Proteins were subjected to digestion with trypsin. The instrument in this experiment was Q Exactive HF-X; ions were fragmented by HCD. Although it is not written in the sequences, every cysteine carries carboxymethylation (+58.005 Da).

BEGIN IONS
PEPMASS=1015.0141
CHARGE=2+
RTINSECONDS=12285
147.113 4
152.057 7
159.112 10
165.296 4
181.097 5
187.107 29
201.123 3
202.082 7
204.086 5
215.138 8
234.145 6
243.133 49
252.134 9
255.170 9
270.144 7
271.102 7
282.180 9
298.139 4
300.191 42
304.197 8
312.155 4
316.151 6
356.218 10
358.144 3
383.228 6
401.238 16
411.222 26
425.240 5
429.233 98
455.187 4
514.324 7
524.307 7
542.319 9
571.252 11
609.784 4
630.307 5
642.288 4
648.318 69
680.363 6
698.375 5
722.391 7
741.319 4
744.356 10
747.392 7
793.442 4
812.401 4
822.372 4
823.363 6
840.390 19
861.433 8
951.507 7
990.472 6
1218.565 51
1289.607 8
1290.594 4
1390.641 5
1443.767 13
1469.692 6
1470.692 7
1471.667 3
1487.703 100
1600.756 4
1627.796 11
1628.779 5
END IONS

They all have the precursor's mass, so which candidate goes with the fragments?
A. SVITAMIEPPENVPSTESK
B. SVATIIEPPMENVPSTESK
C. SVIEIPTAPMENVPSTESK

Candidate C, SVIEIPTAPMENVPSTESK. Ion matches (b and y): 10 for A, 9 for B and 16 for C.

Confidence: 99%
Explained peaks: 1487.703 [y14+], 429.233 [b4+], 648.318 [y6+], 1218.565 [y11+], 243.133 [int(IE)], 300.191 [b3+], 187.107 [b2+], 411.222 [b4-H2O+], 401.238 [a4+], 571.252 [int(PMENV)], 159.112 [a2+], 356.218 [int(IEI)], 744.356 [y14++], 282.180 [b3-H2O+], 252.134 [int(PTA-H2O)], 542.319 [b5+], 215.138 [int(IE-CO)], 1289.607 [y12+], 861.433 [y8+], 524.307 [b5-H2O+], 270.144 [int(PTA)], 514.324 [a5+], 1470.692 [y14-H2O+ iso1], 747.392 [y7+], 1469.692 [y14-H2O+], 990.472 [y9+], 234.145 [y2+], 383.228 [int(IPTA)], 1390.641 [y13+], 630.307 [y6-H2O+], 609.784 [y11++], 147.113 [y1+], 793.442 [b8-H2O+], 358.144 [int(PME)]